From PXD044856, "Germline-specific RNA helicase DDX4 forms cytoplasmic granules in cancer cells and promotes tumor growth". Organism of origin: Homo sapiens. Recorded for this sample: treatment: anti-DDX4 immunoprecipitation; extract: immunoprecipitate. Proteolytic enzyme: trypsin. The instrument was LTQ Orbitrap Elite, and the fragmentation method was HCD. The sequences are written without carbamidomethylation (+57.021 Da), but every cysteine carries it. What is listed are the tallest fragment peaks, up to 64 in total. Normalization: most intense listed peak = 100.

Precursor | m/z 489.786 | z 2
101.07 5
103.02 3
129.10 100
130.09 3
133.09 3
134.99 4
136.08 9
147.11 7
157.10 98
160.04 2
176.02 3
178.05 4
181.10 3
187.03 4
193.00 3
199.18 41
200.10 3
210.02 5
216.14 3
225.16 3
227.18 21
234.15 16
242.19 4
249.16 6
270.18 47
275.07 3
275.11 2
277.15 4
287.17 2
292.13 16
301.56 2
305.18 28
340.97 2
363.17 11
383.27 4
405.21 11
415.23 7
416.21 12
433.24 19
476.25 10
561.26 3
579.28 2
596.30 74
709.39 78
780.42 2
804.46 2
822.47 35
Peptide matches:
1. (carb)-LIYIAQSK - uncertain
2. (carb)-LIYIQASK - outside chance
Precursor neutral mass: 977.557 Da
Fragment ions (best match): 147.11: y1 | 234.15: y2 | 709.39: y6 | 822.47: y7 | 157.10: b1 | 270.18: b2 | 433.24: b3 | 130.09: y1-NH3 | 216.14: y2-H2O | 416.21: y4-NH3 | 804.46: y7-H2O | 415.23: b3-H2O | 129.10: a1 | 242.19: a2 | 200.10: int(AQ) | 249.16: int(IY-CO) | 277.15: int(IY) | 476.25: int(YIAQ) | 101.07: imm. Q | 136.08: imm. Y